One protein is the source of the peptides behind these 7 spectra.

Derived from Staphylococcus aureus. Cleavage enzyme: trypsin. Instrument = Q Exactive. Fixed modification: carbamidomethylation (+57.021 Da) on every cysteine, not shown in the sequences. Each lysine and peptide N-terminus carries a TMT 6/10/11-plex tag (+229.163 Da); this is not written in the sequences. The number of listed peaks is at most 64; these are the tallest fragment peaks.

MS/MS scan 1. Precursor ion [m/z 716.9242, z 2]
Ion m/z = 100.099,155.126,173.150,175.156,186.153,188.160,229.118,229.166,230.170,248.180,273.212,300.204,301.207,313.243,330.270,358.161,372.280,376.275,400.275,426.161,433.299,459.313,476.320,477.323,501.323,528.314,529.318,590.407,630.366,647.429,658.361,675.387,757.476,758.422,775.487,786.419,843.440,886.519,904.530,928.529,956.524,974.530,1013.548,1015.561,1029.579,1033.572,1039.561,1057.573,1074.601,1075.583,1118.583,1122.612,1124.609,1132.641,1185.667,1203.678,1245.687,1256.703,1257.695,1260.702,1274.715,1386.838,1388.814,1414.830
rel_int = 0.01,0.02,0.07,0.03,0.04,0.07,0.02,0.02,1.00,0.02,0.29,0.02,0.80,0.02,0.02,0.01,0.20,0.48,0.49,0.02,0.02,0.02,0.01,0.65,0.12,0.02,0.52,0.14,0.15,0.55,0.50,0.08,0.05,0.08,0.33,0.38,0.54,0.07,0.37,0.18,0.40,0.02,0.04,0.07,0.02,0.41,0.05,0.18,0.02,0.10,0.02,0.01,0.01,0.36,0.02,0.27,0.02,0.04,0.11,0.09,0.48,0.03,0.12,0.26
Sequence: AVEEQGITK, confident, 99%
Fragment assignments: int. VE 229.12 | cleaved tag 230.17 | a(1)+ 273.21 | b(1)+ 301.21 | int. VEE 358.16 | a(2)+ 372.28 | y(1)+ 376.28 | b(2)+ 400.28 | y(2)-H2O+ 459.31 | y(2)+ 477.32 | a(3)+ 501.32 | b(3)+ 529.32 | y(3)+ 590.41 | a(4)+ 630.37 | y(4)+ 647.43 | b(4)+ 658.36 | y(5)-H2O+ 757.48 | a(5)+ 758.42 | y(5)+ 775.49 | b(5)+ 786.42 | b(6)+ 843.44 | y(6)-H2O+ 886.52 | y(6)+ 904.53 | a(7)+ 928.53 | b(7)+ 956.52 | y(7)-H2O+ 1015.56 | a(8)+ 1029.58 | y(7)+ 1033.57 | b(8)-H2O+ 1039.56 | b(8)+ 1057.57 | y(8)+ 1132.64

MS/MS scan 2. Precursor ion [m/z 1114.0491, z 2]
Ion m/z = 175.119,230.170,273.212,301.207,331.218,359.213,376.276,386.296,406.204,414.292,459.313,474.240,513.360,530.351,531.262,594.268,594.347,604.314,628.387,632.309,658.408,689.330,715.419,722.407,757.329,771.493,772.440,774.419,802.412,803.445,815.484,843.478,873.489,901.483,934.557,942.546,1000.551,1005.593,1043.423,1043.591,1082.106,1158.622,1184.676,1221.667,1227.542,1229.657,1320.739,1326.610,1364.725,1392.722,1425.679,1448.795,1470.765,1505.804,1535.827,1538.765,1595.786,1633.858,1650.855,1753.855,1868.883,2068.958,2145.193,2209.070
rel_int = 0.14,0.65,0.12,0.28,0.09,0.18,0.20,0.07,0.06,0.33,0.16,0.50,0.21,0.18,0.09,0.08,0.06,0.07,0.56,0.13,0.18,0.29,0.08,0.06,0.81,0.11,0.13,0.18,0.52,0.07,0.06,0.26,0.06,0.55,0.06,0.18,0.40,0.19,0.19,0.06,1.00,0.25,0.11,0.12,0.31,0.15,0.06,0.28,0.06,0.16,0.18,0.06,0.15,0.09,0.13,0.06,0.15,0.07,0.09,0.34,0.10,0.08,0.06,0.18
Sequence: EDGTGLVVLAGNDYGMGSSR, confident, 99%
Fragment assignments: y(1)+ 175.12 | cleaved tag 230.17 | a(1)+ 331.22 | b(1)+ 359.21 | y(4)+ 406.20 | b(2)+ 474.24 | b(3)+ 531.26 | y(6)+ 594.27 | a(4)+ 604.31 | b(4)+ 632.31 | b(5)+ 689.33 | y(7)+ 757.33 | a(6)+ 774.42 | b(6)+ 802.41 | a(7)+ 873.49 | b(7)+ 901.48 | b(8)+ 1000.55 | y(10)+ 1043.42 | b(10)+ 1184.68 | y(12)+ 1227.54 | y(13)+ 1326.61 | y(14)+ 1425.68 | b(13)+ 1470.77 | y(15)+ 1538.77 | y(16)+ 1595.79 | y(18)+ 1753.86 | y(19)+ 1868.88

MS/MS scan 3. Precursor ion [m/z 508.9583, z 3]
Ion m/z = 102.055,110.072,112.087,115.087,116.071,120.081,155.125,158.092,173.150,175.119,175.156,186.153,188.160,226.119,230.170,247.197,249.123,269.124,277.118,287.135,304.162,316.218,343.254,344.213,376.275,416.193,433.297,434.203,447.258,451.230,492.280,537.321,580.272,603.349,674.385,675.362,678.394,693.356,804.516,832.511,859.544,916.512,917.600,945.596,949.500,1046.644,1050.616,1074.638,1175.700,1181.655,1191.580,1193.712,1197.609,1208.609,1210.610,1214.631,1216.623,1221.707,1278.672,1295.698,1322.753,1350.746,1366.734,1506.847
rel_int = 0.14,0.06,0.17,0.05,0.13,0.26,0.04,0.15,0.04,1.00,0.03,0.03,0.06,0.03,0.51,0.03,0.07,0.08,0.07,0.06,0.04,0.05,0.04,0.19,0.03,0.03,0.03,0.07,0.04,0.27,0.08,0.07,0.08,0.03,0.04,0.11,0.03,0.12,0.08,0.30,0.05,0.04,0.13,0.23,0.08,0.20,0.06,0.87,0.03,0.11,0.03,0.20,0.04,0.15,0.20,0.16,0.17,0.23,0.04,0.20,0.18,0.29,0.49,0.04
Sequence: NMKLEFER, confident, 99%
Fragment assignments: E immonium 102.06 | R-NH3 immonium 112.09 | F immonium 120.08 | y(1)-NH3+ 158.09 | y(1)+ 175.12 | y(3)++ 226.12 | cleaved tag 230.17 | int. EF-CO 249.12 | int. EF 277.12 | y(2)-NH3+ 287.14 | y(2)+ 304.16 | a(1)+ 316.22 | b(1)+ 344.21 | y(3)-NH3+ 434.20 | a(2)+ 447.26 | y(3)+ 451.23 | y(4)+ 580.27 | y(5)+ 693.36 | a(3)+ 804.52 | b(3)+ 832.51 | a(4)+ 917.60 | b(4)+ 945.60 | a(5)+ 1046.64 | y(6)+ 1050.62 | b(5)+ 1074.64 | y(7)+ 1181.66 | a(6)+ 1193.71 | b(6)+ 1221.71 | a(7)+ 1322.75 | b(7)+ 1350.75

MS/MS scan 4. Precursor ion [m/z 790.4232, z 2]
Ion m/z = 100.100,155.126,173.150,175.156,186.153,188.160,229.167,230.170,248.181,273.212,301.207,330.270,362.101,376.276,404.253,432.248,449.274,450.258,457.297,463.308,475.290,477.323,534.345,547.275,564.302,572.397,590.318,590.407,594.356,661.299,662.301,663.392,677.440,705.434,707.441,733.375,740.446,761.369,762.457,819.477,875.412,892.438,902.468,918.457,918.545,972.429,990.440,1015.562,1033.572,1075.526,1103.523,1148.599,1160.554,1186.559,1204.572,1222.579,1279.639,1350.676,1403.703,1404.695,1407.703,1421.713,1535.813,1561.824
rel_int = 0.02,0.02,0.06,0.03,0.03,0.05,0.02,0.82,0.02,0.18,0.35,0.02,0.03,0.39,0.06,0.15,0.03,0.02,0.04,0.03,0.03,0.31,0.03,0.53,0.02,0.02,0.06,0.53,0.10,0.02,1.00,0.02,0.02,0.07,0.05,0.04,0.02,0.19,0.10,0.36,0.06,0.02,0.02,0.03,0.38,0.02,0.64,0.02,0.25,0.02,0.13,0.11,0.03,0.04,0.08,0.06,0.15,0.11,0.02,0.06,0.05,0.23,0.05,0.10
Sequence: AMDDVGGDITK, confident, 99%
Fragment assignments: cleaved tag 230.17 | a(1)+ 273.21 | b(1)+ 301.21 | int. MDD 362.10 | y(1)+ 376.28 | a(2)+ 404.25 | b(2)+ 432.25 | y(2)+ 477.32 | b(3)+ 547.28 | y(3)-H2O+ 572.40 | y(3)+ 590.41 | b(4)+ 662.30 | y(4)+ 705.43 | a(5)+ 733.38 | b(5)+ 761.37 | y(5)+ 762.46 | y(6)+ 819.48 | b(7)+ 875.41 | y(7)+ 918.55 | b(8)-H2O+ 972.43 | b(8)+ 990.44 | y(8)-H2O+ 1015.56 | y(8)+ 1033.57 | a(9)+ 1075.53 | b(9)+ 1103.52 | y(9)+ 1148.60 | b(10)-H2O+ 1186.56 | b(10)+ 1204.57 | y(10)+ 1279.64

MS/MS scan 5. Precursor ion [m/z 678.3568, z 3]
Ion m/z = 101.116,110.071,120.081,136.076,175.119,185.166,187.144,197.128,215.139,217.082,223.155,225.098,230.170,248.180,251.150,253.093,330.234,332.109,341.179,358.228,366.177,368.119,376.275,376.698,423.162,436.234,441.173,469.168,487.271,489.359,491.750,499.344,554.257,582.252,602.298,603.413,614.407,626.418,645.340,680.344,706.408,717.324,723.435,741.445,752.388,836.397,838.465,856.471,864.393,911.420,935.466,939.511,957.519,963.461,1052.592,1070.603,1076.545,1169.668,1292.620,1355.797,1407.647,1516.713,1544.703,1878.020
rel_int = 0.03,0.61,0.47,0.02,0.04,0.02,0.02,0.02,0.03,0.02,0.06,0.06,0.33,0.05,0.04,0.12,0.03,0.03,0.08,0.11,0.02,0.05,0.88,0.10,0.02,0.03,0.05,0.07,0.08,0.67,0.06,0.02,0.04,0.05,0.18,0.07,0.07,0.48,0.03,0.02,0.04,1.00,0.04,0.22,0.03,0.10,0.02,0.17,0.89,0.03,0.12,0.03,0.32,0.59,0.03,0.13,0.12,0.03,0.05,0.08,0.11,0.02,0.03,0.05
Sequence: QEDDFVITDDHIK, confident, 99%
Fragment assignments: H immonium 110.07 | F immonium 120.08 | int. IT-CO 187.14 | int. IT-H2O 197.13 | int. IT 215.14 | int. TD 217.08 | int. HI-CO 223.16 | int. DH-CO 225.10 | cleaved tag 230.17 | int. HI 251.15 | int. DH 253.09 | a(1)+ 330.23 | int. TDD 332.11 | b(1)+ 358.23 | int. DHI 366.18 | int. DDH 368.12 | y(1)+ 376.28 | int. TDDH 469.17 | b(2)+ 487.27 | y(2)+ 489.36 | b(3)+ 602.30 | y(3)+ 626.42 | b(4)+ 717.32 | y(4)-H2O+ 723.44 | y(4)+ 741.45 | a(5)+ 836.40 | y(5)-H2O+ 838.47 | y(5)+ 856.47 | b(5)+ 864.39 | a(6)+ 935.47 | y(6)-H2O+ 939.51 | y(6)+ 957.52 | b(6)+ 963.46 | y(7)-H2O+ 1052.59 | y(7)+ 1070.60 | b(7)+ 1076.55 | y(8)+ 1169.67 | b(9)+ 1292.62 | b(10)+ 1407.65 | a(11)+ 1516.71 | b(11)+ 1544.70

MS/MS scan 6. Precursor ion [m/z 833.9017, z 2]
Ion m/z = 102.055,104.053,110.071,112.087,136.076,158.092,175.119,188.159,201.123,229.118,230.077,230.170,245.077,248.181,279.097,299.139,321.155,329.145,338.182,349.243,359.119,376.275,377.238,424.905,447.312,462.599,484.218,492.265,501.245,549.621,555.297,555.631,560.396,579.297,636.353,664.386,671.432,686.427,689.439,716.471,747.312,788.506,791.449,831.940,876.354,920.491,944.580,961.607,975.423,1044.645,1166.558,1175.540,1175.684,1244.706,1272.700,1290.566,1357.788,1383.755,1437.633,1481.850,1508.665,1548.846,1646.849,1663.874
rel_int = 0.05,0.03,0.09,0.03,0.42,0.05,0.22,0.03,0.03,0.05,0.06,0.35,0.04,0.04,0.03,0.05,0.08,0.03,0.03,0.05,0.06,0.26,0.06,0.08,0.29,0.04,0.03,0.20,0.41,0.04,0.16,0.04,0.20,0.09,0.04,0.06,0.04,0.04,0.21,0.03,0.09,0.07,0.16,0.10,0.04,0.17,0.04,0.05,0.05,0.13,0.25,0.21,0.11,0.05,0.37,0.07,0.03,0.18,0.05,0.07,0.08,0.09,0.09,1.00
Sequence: FDSLVEMDYYR, confident, 99%
Fragment assignments: E immonium 102.06 | M immonium 104.05 | R-NH3 immonium 112.09 | Y immonium 136.08 | y(1)-NH3+ 158.09 | y(1)+ 175.12 | cleaved tag 230.17 | y(2)-NH3+ 321.16 | y(2)+ 338.18 | a(1)+ 349.24 | b(1)+ 377.24 | y(3)-NH3+ 484.22 | b(2)+ 492.27 | y(3)+ 501.25 | b(3)+ 579.30 | y(5)+ 747.31 | b(5)+ 791.45 | y(6)+ 876.35 | b(6)+ 920.49 | y(7)+ 975.42 | b(8)+ 1166.56 | y(9)+ 1175.54 | y(10)+ 1290.57

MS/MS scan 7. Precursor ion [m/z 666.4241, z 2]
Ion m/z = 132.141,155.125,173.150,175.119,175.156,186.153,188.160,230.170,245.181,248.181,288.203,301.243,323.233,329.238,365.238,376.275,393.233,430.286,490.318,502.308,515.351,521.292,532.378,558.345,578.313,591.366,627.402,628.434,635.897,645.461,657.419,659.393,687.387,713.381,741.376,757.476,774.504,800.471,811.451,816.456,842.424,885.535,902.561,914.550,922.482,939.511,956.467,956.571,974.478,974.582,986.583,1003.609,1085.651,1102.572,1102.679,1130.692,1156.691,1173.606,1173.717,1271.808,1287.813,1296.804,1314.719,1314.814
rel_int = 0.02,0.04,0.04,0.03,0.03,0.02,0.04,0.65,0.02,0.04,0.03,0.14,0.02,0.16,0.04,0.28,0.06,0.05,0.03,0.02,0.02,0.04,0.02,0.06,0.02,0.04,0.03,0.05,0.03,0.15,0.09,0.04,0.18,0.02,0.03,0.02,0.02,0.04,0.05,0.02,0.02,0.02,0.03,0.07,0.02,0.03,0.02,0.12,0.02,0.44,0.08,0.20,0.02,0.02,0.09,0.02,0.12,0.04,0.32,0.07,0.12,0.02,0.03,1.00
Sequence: VTQELRK, confident, 99%
Fragment assignments: cleaved tag 230.17 | a(1)+ 301.24 | b(1)+ 329.24 | y(1)+ 376.28 | b(2)+ 430.29 | y(6)++ 502.31 | y(2)-NH3+ 515.35 | y(2)+ 532.38 | b(3)+ 558.35 | y(3)-NH3+ 628.43 | y(3)+ 645.46 | prec-H2O++ 657.42 | a(4)+ 659.39 | b(4)+ 687.39 | y(4)-NH3+ 757.48 | y(4)+ 774.50 | b(5)+ 800.47 | y(5)-NH3+ 885.54 | y(5)+ 902.56 | b(6)+ 956.57 | y(6)-NH3+ 986.58 | y(6)+ 1003.61

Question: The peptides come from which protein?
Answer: Aconitate hydratase A (acnA, P63433).

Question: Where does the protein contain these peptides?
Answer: AVEEQGITK (27-35), QEDDFVITDDHIK (53-65), AMDDVGGDITK (106-116), NMKLEFER (145-152), VTQELRK (271-277), EDGTGLVVLAGNDYGMGSSR (768-787), FDSLVEMDYYR (876-886).

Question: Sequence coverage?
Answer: 9% of the sequence (79 out of 901 residues).